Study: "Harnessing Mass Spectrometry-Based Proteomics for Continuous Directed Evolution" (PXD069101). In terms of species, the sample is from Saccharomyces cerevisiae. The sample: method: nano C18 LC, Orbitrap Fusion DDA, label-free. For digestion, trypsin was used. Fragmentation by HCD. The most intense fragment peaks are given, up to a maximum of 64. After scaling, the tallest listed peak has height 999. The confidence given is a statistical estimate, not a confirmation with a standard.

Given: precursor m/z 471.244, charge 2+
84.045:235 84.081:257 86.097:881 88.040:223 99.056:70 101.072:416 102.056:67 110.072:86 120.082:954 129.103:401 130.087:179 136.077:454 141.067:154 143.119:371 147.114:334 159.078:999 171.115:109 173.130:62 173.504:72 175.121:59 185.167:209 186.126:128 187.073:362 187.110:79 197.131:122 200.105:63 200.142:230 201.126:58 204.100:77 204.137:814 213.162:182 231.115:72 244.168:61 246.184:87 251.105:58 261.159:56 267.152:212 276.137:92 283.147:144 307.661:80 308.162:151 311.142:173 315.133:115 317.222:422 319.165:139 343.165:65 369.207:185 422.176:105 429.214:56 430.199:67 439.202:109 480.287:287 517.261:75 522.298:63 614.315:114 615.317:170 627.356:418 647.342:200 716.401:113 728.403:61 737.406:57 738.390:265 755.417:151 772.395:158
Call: DAQFYLGK
Chance of being right: 0.99
PTMs: none
Molecular formula: C44H64N10O13
Explained intensity: 71%
Bonds covered: 6 of 7
Neutral mass: 940.473 Da
Fragment assignments: 147.11 is y1 | 204.14 is y2 | 317.22 is y3 | 480.29 is y4 | 627.36 is y5 | 755.42 is y6 | 187.07 is b2 | 315.13 is b3 | 129.10 is y1-H2O | 130.09 is y1-NH3 | 186.13 is y2-H2O | 187.11 is y2-NH3 | 738.39 is y6-NH3 | 88.04 is a1 | 159.08 is a2 | 143.12 is internal LG-CO | 171.12 is internal LG | 200.11 is internal AQ | 276.14 is internal QF | 283.15 is internal FY-CO | 311.14 is internal FY | 439.20 is internal QFY | 84.05 is imm Q-NH3 | 84.08 is imm K-NH3 | 86.10 is imm L/I | 101.07 is imm Q | 120.08 is imm F | 136.08 is imm Y